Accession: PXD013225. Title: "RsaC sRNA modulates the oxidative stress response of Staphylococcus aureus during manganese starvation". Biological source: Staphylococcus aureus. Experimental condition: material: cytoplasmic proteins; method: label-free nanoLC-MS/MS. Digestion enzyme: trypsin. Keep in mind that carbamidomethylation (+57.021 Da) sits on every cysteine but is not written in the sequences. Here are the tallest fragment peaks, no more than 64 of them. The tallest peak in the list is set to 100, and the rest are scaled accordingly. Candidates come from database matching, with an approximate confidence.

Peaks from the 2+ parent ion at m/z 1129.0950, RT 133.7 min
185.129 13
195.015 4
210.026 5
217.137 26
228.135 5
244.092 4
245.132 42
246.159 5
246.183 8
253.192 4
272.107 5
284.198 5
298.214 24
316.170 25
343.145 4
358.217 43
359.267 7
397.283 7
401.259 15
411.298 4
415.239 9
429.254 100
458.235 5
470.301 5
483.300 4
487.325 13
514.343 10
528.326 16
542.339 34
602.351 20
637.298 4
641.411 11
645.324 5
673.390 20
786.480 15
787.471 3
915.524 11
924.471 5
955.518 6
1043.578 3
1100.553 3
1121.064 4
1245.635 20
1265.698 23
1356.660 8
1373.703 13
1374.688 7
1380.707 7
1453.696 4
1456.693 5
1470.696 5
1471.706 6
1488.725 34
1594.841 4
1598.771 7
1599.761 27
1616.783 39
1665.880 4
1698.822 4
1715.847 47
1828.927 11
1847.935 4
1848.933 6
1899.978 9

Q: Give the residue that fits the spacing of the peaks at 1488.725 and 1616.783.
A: The residue mass of glutamine (Q) is 128.059, which matches the gap of 128.058.

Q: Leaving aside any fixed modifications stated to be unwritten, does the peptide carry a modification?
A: No, there is none to report.

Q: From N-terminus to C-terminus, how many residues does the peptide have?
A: Residues: 20.

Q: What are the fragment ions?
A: y2 +VK at 246.183, y3 +L at 359.267, y4 +Q at 487.325, y5 +D at 602.351, y6 +A at 673.390, y7 +L at 786.480, y8 +E at 915.524, y9 +Q at 1043.578, y11 +DS at 1245.635, y12 +Q at 1373.703, y13 +D at 1488.725, y14 +Q at 1616.783, y15 +V at 1715.847, y16 +I at 1828.927, y17 +A at 1899.978, b2 +MI at 245.132, b3 +I at 358.217, b4 +A at 429.254, b5 +I at 542.339, b6 +V at 641.411, b13 at 1471.706, y4-NH3 at 470.301, y12-NH3 at 1356.660, y14-H2O at 1598.771, y14-NH3 at 1599.761, y15-NH3 at 1698.822, b13-H2O at 1453.696, a2 at 217.137, a4 at 401.259, a5 at 514.343, IA internal at 185.129, VQ internal at 228.135, QD internal at 244.092, AIV internal at 284.198, IIA internal at 298.214, IAIV internal at 397.283, IIAI internal at 411.298

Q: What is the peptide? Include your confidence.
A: MIIAIVQDQDSQELADQLVK, almost certain

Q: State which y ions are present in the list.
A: y2, y3, y4, y5, y6, y7, y8, y9, y11, y12, y13, y14, y15, y16 and y17.

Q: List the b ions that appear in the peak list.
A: b2, b3, b4, b5, b6 and b13.

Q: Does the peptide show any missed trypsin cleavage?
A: Missed sites: 0.

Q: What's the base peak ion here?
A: At m/z 429.254 the ion is b4, which denotes the first 4 residues (MIIA), charge 1+.